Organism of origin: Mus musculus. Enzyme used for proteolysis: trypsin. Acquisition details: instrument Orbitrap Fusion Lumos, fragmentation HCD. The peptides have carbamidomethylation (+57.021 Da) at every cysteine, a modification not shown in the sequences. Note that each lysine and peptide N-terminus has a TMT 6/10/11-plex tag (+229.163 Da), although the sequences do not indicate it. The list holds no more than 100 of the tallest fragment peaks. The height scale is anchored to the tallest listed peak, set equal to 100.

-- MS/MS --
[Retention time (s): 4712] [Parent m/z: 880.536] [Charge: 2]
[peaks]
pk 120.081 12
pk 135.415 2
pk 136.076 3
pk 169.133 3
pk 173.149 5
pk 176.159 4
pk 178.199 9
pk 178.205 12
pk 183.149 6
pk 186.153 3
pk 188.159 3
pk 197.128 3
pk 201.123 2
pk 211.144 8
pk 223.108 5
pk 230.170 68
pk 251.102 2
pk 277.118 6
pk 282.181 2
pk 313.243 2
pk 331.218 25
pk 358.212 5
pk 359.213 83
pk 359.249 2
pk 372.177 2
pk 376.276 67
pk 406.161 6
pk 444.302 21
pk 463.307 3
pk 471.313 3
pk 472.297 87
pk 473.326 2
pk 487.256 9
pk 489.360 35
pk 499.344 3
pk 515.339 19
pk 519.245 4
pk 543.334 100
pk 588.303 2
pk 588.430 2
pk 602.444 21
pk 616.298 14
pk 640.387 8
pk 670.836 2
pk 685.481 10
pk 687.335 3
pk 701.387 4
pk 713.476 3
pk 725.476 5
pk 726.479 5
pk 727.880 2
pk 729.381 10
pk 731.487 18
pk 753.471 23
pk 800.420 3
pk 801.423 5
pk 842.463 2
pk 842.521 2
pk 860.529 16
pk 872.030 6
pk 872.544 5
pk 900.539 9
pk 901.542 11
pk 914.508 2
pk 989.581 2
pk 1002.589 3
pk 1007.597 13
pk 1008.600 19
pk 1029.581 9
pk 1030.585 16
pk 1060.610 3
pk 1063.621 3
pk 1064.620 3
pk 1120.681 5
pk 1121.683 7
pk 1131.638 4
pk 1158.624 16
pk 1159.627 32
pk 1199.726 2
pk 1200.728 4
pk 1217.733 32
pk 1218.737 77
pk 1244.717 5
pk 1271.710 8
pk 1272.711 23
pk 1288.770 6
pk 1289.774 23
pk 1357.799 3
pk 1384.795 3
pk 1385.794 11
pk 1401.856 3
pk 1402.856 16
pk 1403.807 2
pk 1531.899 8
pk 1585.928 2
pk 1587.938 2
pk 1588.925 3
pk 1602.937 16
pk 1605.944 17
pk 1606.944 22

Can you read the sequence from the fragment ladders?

With a charge of 2+, the precursor at m/z 880.536 amounts to 1759.057 Da as a neutral molecule.

The y ions, taken from the C-terminus, build up from water plus a proton (19.018):
y1 376.276: +357.258 = K(+229.16)
y2 489.360: +113.084 = L/I
y3 602.444: +113.084 = L/I
y4 731.487: +129.043 = E
y5 860.529: +129.042 = E
y6 1007.597: +147.068 = F
y7 1120.681: +113.084 = L/I
y8 1217.733: +97.052 = P
y9 1288.770: +71.037 = A
y10 1401.856: +113.086 = L/I
Remaining mass between the last y ion and MH+: 358.21 = E with the terminal +229.16

The b ladder begins at 1.007 (a proton) and is read from the N-terminus:
b1 359.213: +358.206 = E with the terminal +229.16
b2 472.297: +113.084 = L/I
b3 543.334: +71.037 = A
b4 640.387: +97.053 = P
b5 753.471: +113.084 = L/I
b6 900.539: +147.068 = F
b7 1029.581: +129.042 = E
b8 1158.624: +129.043 = E
b9 1271.710: +113.086 = L/I
b10 1384.795: +113.085 = L/I
From: last b ion; to: whole peptide (MH+ - H2O); difference: 357.26 = K(+229.16)

So the match is ELAPLFEELIK, and its mass works out to 1759.054 Da. The masses do not tell L from I, so that choice is not read from the ladders.

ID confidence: very strong, 99%
Fragment assignments: 376.276 y1 | 489.360 y2 | 602.444 y3 | 731.487 y4 | 860.529 y5 | 1007.597 y6 | 1120.681 y7 | 1217.733 y8 | 1288.770 y9 | 1401.856 y10 | 359.213 b1 | 472.297 b2 | 543.334 b3 | 640.387 b4 | 753.471 b5 | 900.539 b6 | 1029.581 b7 | 1158.624 b8 | 1271.710 b9 | 1384.795 b10 | 359.249 y1-NH3 | 713.476 y4-H2O | 842.521 y5-H2O | 989.581 y6-H2O | 1199.726 y8-H2O | 331.218 a1 | 444.302 a2 | 515.339 a3 | 725.476 a5 | 872.544 a6 | 183.149 int. PL-CO | 211.144 int. PL | 277.118 int. FE | 282.181 int. LAP | 358.212 int. PLF | 372.177 int. EEL | 406.161 int. FEE | 487.256 int. PLFE | 519.245 int. LFEE | 616.298 int. PLFEE | 729.381 int. PLFEEL | 120.081 imm. F | 230.170 tag ion | 1121.683 y7 M+1